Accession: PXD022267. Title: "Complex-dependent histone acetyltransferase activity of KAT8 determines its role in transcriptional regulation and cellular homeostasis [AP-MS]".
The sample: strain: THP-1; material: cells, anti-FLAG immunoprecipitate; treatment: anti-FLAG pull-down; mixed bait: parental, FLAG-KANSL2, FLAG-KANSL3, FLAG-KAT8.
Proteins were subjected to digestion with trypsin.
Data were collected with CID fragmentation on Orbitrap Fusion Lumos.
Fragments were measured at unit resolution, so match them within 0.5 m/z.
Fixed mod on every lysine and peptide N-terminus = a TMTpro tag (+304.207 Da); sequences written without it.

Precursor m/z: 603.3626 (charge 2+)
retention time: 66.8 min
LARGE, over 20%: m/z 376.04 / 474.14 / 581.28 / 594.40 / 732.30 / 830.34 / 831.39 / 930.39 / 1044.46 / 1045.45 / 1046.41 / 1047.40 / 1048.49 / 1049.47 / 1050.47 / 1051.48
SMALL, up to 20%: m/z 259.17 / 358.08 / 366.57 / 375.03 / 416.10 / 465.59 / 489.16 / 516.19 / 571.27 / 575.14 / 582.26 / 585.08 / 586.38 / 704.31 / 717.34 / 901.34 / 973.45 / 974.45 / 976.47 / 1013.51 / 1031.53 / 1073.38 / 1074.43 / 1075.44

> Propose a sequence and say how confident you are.
1. AINEVVTR	confident

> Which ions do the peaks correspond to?
m/z 732.30: b4
m/z 474.14: y4
m/z 594.40: prec-H2O++
m/z 831.39: b5
m/z 930.39: b6
m/z 830.34: y7
m/z 376.04: b1
m/z 1031.53: b7
m/z 489.16: b2
m/z 717.34: y6
m/z 416.10: y7++
m/z 358.08: y3-NH3
m/z 586.38: b3-NH3
m/z 575.14: a3
m/z 704.31: a4
m/z 375.03: y3
m/z 1013.51: b7-H2O

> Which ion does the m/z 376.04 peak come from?
The signal at m/z 376.04 corresponds to b1, namely the first residue (A), charge 1+.